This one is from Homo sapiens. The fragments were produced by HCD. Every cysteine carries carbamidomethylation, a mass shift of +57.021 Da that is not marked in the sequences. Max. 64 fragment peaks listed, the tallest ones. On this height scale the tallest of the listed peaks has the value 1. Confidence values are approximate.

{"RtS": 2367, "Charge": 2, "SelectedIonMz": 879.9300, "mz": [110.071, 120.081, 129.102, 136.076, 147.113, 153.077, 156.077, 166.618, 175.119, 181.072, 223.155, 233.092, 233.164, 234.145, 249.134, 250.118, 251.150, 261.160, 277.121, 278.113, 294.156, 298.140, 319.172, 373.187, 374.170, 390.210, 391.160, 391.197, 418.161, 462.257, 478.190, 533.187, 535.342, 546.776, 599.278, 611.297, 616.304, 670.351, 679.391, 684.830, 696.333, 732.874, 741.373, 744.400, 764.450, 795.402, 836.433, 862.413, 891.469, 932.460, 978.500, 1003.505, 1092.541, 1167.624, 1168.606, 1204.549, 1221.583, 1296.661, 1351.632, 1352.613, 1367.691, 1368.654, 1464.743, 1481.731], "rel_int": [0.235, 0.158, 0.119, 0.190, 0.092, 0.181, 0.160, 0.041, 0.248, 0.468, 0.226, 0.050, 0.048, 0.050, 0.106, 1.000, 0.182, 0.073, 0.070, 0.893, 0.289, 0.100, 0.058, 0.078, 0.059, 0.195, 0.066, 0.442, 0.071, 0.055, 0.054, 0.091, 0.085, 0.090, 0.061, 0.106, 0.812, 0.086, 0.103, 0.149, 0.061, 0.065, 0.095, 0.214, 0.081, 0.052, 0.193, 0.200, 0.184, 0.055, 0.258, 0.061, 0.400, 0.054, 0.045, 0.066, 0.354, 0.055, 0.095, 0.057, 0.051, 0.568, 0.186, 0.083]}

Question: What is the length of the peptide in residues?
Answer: 15 residues in total.

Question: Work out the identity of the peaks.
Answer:
  175.12 y_1 +R
  319.17 y_3 +GS
  390.21 y_4 +A
  616.30 y_6 +PE
  744.40 y_7 +K
  891.47 y_8 +F
  978.50 y_9 +S
  1092.54 y_10 +N
  546.78 y_10++
  1221.58 y_11 +E
  611.30 y_11++
  1368.65 y_12 +F
  684.83 y_12++
  1481.73 y_13 +I
  741.37 y_13++
  278.11 b_2 +NY
  391.20 b_3 +I
  599.28 y_6-NH3
  1204.55 y_11-NH3
  373.19 b_3-H2O
  374.17 b_3-NH3
  1351.63 b_11-H2O
  1352.61 b_11-NH3
  250.12 a_2
  233.16 internal IF-CO
  261.16 internal IF
  298.14 internal PEA
  391.16 internal FEN
  478.19 internal FENS
  120.08 Imm-F
  136.08 Imm-Y

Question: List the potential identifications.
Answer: {"NYIFENSFKPEAGSR": 0.99}

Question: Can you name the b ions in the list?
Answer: b2 and b3.

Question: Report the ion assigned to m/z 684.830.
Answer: The annotation at m/z 684.830 is y_12++, which stands for the last 12 residues (FENSFKPEAGSR), charge 2+.

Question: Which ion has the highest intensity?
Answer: The ion at m/z 250.118 is a_2, corresponding to the first 2 residues (NY), charge 1+, minus CO.

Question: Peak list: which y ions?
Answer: y1, y3, y4, y6, y7, y8, y9, y10, y11, y12 and y13.